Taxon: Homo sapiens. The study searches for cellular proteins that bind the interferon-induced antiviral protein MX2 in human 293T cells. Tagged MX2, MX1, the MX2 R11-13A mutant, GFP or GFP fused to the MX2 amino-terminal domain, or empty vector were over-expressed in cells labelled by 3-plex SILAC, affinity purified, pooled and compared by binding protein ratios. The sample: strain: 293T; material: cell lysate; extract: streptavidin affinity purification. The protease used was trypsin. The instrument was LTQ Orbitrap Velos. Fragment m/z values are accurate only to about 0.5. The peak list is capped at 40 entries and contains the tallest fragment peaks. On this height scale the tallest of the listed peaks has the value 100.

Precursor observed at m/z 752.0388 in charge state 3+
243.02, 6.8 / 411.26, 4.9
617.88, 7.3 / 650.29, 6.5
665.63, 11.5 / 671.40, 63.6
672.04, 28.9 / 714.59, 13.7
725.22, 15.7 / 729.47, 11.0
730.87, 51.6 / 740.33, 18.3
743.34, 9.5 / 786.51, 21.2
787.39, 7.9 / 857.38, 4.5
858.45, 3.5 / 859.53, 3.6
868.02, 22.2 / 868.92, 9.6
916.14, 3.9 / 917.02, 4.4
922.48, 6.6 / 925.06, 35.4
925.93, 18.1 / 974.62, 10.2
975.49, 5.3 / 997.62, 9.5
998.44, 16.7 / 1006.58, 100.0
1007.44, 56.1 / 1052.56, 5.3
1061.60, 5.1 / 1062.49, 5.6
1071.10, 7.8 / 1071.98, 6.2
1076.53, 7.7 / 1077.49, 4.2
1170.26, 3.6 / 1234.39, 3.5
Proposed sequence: LEYNYNSHNVYIM[Oxidation]ADK[Label:2H(4)]QK[Label:2H(4)] - 99%
Modified residues: oxidation on M13, a SILAC label on K16 and a SILAC label on K18; Monoisotopic mass: 2253.0976 Da; Error: -1.3 ppm; Source protein: Green fluorescent protein (GFP, P42212); Observed mass: 2253.095 Da; Order not fixed by the main ion series: S7-V10, I12-D15, K16-Q17
Interpreted peaks: 411.26 -> y3 | 857.38 -> y7 | 729.47 -> y12 2+ | 786.51 -> y13 2+ | 868.02 -> y14 2+ | 925.06 -> y15 2+ | 1006.58 -> y16 2+ | 671.40 -> y16 3+ | 1071.10 -> y17 2+ | 714.59 -> y17 3+ | 243.02 -> b2 | 1234.39 -> b10 | 922.48 -> b15 2+ | 1052.56 -> b17 2+ | 916.14 -> y15-H2O 2+ | 997.62 -> y16-H2O 2+